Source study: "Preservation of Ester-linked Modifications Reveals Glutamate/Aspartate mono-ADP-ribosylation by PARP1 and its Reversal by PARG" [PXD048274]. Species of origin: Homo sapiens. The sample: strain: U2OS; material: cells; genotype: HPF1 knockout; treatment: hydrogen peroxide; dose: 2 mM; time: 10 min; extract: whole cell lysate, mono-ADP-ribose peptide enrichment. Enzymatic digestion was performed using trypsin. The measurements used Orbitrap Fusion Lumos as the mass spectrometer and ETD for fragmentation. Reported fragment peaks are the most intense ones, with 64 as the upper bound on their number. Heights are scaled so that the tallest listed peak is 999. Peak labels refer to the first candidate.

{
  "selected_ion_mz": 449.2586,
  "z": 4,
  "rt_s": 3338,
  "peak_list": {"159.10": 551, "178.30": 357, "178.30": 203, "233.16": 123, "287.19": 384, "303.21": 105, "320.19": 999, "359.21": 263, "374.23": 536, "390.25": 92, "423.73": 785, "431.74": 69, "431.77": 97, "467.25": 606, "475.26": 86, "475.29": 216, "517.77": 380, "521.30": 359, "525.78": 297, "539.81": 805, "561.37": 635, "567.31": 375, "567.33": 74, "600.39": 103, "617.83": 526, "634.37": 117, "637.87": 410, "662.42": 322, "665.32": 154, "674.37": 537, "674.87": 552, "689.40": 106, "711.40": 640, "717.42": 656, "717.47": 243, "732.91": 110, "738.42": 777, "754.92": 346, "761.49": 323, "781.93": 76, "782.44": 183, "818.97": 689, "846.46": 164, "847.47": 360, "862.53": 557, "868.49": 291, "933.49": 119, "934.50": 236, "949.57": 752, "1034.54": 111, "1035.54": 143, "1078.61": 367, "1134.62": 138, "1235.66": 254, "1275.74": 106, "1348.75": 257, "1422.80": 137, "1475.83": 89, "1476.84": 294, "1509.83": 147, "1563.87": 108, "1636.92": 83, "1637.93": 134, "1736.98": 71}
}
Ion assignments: y_2+ = 303.21, y_3+ = 390.25, y_5+ = 634.37, z_1+ = 159.10, z_2+ = 287.19, z_3+ = 374.23, z_4+ = 521.30, z_6+ = 717.42, z_6++ = 359.21, z_7+ = 846.46, z_7++ = 423.73, z_8+ = 933.49, z_8++ = 467.25, z_9+ = 1034.54, z_9++ = 517.77, z_10++ = 567.31, z_11++ = 617.83, z_12++ = 674.37, z_13+ = 1475.83, z_13++ = 738.42, z_14++ = 781.93, c_2+ = 233.16, c_3+ = 320.19, c_5+ = 561.37, c_6+ = 662.42, c_7+ = 761.49, c_8+ = 862.53, c_8++ = 431.77, c_9+ = 949.57, c_9++ = 475.29, c_10+ = 1078.61, c_10++ = 539.81, c_12++ = 637.87, c_13++ = 711.40, c_14++ = 754.92, c_15+ = 1636.92, c_15++ = 818.97, z_7+H+ = 847.47, z_8+H+ = 934.50, z_9+H+ = 1035.54, z_10+H+ = 1134.62, z_11+H+ = 1235.66, z_12+H+ = 1348.75, z_13+H+ = 1476.84, z_14+H+ = 1563.87, z_12++ isotope = 674.87, c_15+ isotope = 1637.93
Sequence: SKSKITVTSEVPFSKR, very high
Modified residues: none
Precursor mass error: +0.3 ppm
Cleavages seen: 13 of 15
Organism: Homo sapiens
Neutral mass: 1793.005 Da
Order not shown by the fragments: S1-K2, V11-P12